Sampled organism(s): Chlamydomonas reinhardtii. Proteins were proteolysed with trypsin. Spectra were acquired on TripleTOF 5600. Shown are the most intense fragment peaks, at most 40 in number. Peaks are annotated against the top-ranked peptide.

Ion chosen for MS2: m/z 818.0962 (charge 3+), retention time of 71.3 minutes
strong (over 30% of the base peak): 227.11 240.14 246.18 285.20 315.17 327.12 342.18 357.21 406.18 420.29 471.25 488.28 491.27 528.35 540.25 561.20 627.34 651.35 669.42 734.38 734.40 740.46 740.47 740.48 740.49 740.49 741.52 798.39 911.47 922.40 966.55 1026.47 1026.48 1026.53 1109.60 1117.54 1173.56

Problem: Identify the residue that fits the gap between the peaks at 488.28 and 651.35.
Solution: The difference is 163.07, which corresponds to tyrosine (Y), residue mass 163.06.

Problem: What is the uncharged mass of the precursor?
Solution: 2451.267 Da, from (m/z − 1.00728) × 3.

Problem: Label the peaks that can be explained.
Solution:
246.18,y2 +VK
488.28,y4 +NQ
651.35,y5 +Y
798.39,y6 +M(ox)
911.47,y7 +L
1026.48,y8 +D
1173.56,y9 +F
285.20,b3 +VKG
669.42,b7
740.47,b8 +A
966.55,b10 +PE
357.21,y3-NH3
471.25,y4-NH3
342.18,NQV internal
406.18,YNQ internal

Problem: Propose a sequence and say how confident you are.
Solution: VKGVTALAPEAQNFDLM(ox)YNQVK
Estimated probability: 0.99

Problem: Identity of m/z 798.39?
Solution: m/z 798.39, ion y6, the last 6 residues (MYNQVK), charge 1+.

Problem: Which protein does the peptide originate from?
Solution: Phosphoribulokinase, chloroplastic (PRKA, P19824), residues 100 to 121.